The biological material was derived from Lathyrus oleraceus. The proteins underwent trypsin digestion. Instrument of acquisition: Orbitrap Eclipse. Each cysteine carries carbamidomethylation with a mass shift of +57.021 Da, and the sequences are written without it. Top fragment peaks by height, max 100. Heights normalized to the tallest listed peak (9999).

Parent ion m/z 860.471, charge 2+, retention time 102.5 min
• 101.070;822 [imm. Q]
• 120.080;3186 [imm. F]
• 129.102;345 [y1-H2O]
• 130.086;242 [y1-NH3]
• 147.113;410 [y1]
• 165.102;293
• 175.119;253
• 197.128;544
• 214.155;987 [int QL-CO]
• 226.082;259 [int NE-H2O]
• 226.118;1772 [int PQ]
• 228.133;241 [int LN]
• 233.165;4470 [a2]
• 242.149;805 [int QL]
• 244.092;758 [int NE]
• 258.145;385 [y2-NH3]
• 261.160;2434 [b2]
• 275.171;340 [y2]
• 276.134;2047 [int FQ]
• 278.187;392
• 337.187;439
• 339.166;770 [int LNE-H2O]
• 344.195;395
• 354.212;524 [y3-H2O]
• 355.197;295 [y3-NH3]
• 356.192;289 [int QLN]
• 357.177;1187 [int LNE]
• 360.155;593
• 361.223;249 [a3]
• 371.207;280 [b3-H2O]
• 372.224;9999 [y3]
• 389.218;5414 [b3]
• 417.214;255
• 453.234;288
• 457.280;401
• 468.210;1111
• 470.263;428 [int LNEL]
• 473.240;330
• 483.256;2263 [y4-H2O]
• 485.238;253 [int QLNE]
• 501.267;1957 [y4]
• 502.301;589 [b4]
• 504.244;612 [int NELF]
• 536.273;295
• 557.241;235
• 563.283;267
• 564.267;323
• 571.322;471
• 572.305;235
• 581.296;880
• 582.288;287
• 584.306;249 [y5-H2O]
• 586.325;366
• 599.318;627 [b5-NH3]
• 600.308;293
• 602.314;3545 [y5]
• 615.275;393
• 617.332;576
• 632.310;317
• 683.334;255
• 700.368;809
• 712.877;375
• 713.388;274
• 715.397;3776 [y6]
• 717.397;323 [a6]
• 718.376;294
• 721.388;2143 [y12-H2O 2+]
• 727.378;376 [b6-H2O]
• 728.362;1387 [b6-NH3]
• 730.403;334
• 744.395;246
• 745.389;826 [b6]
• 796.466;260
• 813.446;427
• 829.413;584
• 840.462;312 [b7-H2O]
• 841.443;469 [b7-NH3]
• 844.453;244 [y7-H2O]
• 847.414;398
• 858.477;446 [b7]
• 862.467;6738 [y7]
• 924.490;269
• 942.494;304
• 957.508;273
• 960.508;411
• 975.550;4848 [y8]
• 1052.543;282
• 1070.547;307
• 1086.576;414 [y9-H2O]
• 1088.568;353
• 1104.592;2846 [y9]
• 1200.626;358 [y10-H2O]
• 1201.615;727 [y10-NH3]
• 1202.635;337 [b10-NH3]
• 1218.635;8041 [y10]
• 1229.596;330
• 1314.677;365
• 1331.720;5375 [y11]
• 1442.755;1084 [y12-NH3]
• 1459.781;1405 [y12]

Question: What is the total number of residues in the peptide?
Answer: It has 14 residues.

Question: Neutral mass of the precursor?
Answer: Subtract 1.00728 from the m/z and multiply the result by 2: 1718.927 Da.

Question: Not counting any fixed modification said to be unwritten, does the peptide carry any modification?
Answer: Nope.

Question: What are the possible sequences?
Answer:
1. LFQLNELFLTEPQK: confident, 99%

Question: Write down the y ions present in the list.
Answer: y1, y2, y3, y4, y5, y6, y7, y8, y9, y10, y11 and y12.

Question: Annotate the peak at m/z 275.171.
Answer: The ion at m/z 275.171 is y2, corresponding to the last 2 residues (QK), charge 1+.

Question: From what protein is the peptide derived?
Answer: D-glycerate 3-kinase, chloroplastic (KIW84_058247, A0A9D4X5U6, Pisum sativum), residues 145 to 158.

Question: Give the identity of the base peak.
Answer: m/z 372.224 corresponds to y3, i.e. the last 3 residues (PQK), charge 1+.